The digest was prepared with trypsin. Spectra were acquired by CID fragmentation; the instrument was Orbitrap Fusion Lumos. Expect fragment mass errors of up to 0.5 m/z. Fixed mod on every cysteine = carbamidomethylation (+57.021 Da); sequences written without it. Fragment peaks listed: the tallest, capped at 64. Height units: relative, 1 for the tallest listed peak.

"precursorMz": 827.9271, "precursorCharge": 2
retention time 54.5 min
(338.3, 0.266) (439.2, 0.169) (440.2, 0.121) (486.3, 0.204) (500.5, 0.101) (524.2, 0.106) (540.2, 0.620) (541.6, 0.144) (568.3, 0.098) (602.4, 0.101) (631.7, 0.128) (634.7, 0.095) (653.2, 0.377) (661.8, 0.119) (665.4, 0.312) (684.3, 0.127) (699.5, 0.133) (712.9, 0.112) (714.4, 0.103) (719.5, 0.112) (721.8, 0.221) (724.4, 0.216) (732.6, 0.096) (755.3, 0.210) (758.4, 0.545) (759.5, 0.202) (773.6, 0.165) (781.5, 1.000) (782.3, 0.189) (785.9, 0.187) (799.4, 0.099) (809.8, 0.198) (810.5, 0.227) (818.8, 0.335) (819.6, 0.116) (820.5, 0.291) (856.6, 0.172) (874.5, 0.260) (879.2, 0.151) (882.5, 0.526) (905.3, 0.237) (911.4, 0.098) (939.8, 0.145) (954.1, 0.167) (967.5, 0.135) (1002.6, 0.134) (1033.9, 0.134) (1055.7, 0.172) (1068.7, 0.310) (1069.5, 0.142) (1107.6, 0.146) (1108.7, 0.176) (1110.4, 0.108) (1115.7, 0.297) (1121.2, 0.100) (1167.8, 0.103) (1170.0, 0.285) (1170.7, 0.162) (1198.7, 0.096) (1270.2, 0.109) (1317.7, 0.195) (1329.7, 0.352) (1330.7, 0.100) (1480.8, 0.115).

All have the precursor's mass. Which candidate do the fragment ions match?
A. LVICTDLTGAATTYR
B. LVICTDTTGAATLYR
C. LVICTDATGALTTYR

The answer is C, LVICTDATGALTTYR.

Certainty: confident, 99%
Annotation: y2 = 338.3, y3 = 439.2, b4 = 486.3, y4 = 540.2, y5 = 653.2, y12^2 = 665.4, b6-H2O = 684.3, y6 = 724.4, b7-H2O = 755.3, b7 = 773.6, y7 = 781.5, parent-H2O^2 = 818.8, b8-H2O = 856.6, b8 = 874.5, y8 = 882.5, b10 = 1002.6, y10 = 1068.7, b11 = 1115.7, b12-H2O = 1198.7, b13 = 1317.7, y12 = 1329.7, y12 13C = 1330.7, b14 = 1480.8